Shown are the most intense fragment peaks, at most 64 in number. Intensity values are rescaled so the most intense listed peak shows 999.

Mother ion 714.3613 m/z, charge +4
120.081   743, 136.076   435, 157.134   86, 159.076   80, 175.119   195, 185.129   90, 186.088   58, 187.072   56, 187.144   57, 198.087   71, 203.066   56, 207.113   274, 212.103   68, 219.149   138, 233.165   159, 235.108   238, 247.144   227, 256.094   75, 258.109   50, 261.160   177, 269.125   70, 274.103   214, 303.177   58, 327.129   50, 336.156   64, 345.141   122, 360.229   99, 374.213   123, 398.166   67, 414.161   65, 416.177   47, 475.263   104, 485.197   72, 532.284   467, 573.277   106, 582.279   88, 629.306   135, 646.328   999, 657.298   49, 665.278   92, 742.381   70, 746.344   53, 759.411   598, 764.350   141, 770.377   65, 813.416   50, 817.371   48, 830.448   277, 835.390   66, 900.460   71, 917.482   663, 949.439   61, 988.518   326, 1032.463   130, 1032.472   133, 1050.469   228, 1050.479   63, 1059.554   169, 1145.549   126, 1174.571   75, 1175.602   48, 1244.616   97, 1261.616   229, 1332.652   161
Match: YATAEEVANTIVFLASDAASAINGTAQR [0.99]
Calculated mass: 2853.4145 Da
Precursor mass error: +0.6 ppm
Backbone bonds with an ion: 19 of 27
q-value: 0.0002
Observed mass: 2853.416 Da
Residues whose order the peaks leave open: Y1-A2, A4-E6, N9-T10, I11-L14, S16-D17
Ion assignments: 120.081 is imm F, 136.076 is imm Y, 157.134 is int(LA-CO), 159.076 is int(AS), 175.119 is y1, 185.129 is int(LA), 186.088 is int(AN), 187.072 is int(DA), 203.066 is int(SD), 207.113 is a2, 219.149 is int(VF-CO), 233.165 is int(FL-CO), 235.108 is b2, 247.144 is int(VF), 256.094 is int(ASD-H2O), 258.109 is int(DAA), 261.160 is int(FL), 274.103 is int(ASD), 303.177 is y2, 336.156 is b3, 345.141 is int(ASDA), 360.229 is int(IVF), 374.213 is y3, 475.263 is y4, 532.284 is y5, 629.306 is y6-NH3, 646.328 is y6, 665.278 is b6, 742.381 is y7-NH3, 759.411 is y7, 764.350 is b7, 813.416 is y8-NH3, 817.371 is b8-H2O, 830.448 is y8, 835.390 is b8, 900.460 is y9-NH3, 917.482 is y9, 988.518 is y10, 1032.463 is b10-H2O, 1050.469 is b10, 1059.554 is y11, 1145.549 is b11-H2O, 1244.616 is b12-H2O, 1261.616 is y13, 1332.652 is y14

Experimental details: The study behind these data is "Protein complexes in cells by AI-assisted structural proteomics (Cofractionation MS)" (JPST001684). Organism: Bacillus subtilis subsp. subtilis str. 168. Conditions of this sample: strain: 168. Protease for the digest: trypsin. Analysis was carried out on Q Exactive.